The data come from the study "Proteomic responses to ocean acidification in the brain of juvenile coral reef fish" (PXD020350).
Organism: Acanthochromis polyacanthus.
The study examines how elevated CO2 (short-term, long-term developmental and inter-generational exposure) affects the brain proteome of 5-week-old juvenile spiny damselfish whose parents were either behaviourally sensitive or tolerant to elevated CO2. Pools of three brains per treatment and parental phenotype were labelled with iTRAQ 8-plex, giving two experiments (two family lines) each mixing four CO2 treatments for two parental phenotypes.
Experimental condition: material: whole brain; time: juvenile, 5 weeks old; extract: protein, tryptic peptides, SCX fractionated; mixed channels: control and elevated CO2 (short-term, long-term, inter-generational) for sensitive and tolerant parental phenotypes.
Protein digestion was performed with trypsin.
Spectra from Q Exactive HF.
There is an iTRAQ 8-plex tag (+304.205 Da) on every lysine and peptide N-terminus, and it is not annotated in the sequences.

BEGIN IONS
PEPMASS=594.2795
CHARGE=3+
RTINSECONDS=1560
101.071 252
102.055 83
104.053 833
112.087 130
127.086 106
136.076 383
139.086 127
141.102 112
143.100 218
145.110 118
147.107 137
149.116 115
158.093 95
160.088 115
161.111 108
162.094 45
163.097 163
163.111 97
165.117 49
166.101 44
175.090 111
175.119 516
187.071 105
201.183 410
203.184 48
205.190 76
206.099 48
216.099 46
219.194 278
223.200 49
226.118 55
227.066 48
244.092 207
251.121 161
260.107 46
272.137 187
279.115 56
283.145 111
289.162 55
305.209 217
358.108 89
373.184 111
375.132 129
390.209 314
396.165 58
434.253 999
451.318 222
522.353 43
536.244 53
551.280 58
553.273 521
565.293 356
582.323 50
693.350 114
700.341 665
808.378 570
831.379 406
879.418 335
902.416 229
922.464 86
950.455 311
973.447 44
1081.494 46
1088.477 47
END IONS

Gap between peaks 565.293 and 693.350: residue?
The spacing comes out at 128.057. That corresponds to glutamine (Q), residue mass 128.059.

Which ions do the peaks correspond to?
mz,ion
175.12,y(1) +R
289.16,y(2) +N
390.21,y(3) +T
553.27,y(4) +Y
700.34,y(5) +F
831.38,y(6) +M
902.42,y(7) +A
973.45,y(8) +A
1088.48,y(9) +D
434.25,b(1) +E
565.29,b(2) +M
693.35,b(3) +Q
808.38,b(4) +D
879.42,b(5) +A
950.46,b(6) +A
1081.49,b(7) +M
158.09,y(1)-17
272.14,y(2)-17
373.18,y(3)-17
536.24,y(4)-17
922.46,a(6)
187.07,DA internal
216.10,TN internal
244.09,QD internal
251.12,MF-28 internal
260.11,MQ internal
279.12,MF internal
375.13,MQD internal
101.07,imm. Q
102.06,imm. E
104.05,imm. M
112.09,imm. R-17
136.08,imm. Y
305.21,tag ion

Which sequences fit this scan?
1. EMQDAAMFYTNR - 0.99

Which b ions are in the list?
b1, b2, b3, b4, b5, b6 and b7.

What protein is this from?
Adenylyl cyclase-associated protein (A0A3Q1GGP0), residues 152 to 163.

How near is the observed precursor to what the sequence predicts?
theoretical_mz=594.2815; error=-3.4 ppm.

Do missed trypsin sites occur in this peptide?
No.